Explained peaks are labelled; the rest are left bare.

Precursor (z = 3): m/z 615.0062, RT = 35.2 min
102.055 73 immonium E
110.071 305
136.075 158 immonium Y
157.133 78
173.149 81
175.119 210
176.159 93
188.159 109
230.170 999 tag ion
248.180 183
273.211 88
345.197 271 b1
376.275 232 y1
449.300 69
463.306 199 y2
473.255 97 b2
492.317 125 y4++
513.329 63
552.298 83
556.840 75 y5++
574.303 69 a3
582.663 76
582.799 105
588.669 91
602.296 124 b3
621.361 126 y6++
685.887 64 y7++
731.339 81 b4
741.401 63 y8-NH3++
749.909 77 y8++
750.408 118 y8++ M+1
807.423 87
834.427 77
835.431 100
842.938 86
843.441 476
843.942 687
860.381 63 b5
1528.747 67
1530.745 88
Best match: (tmt)-DQEEEYK(tmt)SK(tmt) [99%]
Mods: a TMT 6/10/11-plex tag on the N-terminus, a TMT 6/10/11-plex tag on K7 and a TMT 6/10/11-plex tag on K9
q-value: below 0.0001
Measured neutral mass: 1841.997 Da

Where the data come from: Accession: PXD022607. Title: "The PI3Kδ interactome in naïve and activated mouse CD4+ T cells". In terms of species, the sample is from Mus musculus. Recorded for this sample: material: CD4+ T cell blasts; extract: streptavidin affinity purification; mixed: p110δ-AviTag vs control pull-down, unstimulated vs TCR-stimulated. Proteins were proteolysed with trypsin. Fragmentation by HCD; spectra measured on Q Exactive Plus.